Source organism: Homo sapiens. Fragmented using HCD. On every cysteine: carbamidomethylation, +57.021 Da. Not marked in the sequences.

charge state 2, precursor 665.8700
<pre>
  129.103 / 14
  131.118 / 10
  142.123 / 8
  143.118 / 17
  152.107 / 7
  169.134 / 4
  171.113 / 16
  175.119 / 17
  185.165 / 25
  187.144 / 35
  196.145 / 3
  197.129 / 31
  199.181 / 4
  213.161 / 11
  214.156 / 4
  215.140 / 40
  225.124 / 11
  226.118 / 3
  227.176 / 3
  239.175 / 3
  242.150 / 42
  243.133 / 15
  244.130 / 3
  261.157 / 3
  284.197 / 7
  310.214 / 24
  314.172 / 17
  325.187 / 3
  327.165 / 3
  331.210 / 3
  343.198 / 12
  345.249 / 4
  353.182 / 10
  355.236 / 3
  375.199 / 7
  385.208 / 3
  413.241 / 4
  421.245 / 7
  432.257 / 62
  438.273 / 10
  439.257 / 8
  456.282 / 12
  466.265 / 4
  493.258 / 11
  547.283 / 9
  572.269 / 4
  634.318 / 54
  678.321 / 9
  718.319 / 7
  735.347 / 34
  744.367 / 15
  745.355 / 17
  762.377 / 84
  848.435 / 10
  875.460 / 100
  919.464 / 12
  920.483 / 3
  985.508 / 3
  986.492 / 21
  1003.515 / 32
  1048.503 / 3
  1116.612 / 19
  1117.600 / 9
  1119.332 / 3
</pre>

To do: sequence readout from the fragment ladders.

Precursor neutral mass is 1329.725 Da (m/z 665.8700, charge state 2+).

y fragments, read from the C-terminus, starting with one water and one proton (19.018):
y1 175.119: +156.101 = R
y? 331.210: +156.091 = a gap that fits R, or G + V (order open)
y? 432.257: +101.047 = T
y? 547.283: +115.026 = D
y? 634.318: +87.035 = S
y? 762.377: +128.059 = Q
y? 875.460: +113.083 = L/I
y? 1003.515: +128.055 = Q
y? 1116.612: +113.097 = L/I
MH+ minus the last y ion: 214.12 = a gap that fits L/I + T (order open)

b series, N-terminal end first, starting from the mass of a proton (1.007):
b2 215.140: +214.133 = a gap that fits L/I + T (order open)
b4 456.282: +241.142 = a gap that fits L/I + Q (order open)

Sequence with mass gaps: [gap 214.133]LQLQSDT[gap 156.091]R. L stands for leucine or isoleucine, which have the same mass.

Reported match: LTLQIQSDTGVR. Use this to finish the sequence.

Gap 214.133 -> LT (214.132)
Gap 156.091 -> GV (156.090)
Its calculated mass is 1329.725 Da, and the precursor gives 1329.725.

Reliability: 99%
Identified fragments: 175.12 (y1), 187.14 (a2), 197.13 (b2-H2O), 214.16 (internal LQ-CO), 215.14 (b2), 242.15 (internal LQ), 310.21 (b3-H2O), 325.19 (internal TLQ-H2O), 331.21 (y3), 343.20 (internal TLQ), 355.24 (internal LQI), 432.26 (y4), 438.27 (b4-H2O), 439.26 (b4-NH3), 456.28 (b4), 493.26 (y9-H2O++), 547.28 (y5), 634.32 (y6), 744.37 (y7-H2O), 745.36 (y7-NH3), 762.38 (y7), 875.46 (y8), 985.51 (y9-H2O), 986.49 (y9-NH3), 1003.52 (y9), 1116.61 (y10)